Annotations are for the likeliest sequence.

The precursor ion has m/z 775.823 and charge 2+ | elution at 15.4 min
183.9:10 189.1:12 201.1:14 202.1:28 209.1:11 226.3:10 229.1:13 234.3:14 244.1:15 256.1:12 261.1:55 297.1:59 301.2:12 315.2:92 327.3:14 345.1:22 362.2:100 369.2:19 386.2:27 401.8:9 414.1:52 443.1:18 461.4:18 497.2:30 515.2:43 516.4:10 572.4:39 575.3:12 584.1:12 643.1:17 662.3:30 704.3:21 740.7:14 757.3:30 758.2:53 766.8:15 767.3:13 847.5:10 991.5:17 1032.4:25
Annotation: y5 572.4; y6 +A 643.1; y9 +STC(+57.02) 991.5; b2 +VE 229.1; a2 201.1; p-18^2 766.8
Putative IDs:
1. VEDESSTC(+57.02)APQDGR 0.90
Chemical formula: C59H95N19O28S | Calculated monoisotopic mass: 1549.6315 Da | Explained intensity: 11% | Protein's organism: Mus musculus

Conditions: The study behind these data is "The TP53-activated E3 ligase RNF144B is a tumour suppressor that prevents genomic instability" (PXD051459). The sample material stems from Mus musculus. Sample details: material: oncogene-expressing (E1A, HRas G12V) mouse embryonic fibroblasts; genotype: Rnf144b knockdown (shRNA); medium: DMEM with 10% FBS. Cleavage enzyme: trypsin. Run on Orbitrap Eclipse, fragmented with HCD. Fragments were measured at unit resolution, so match them within 0.5 m/z.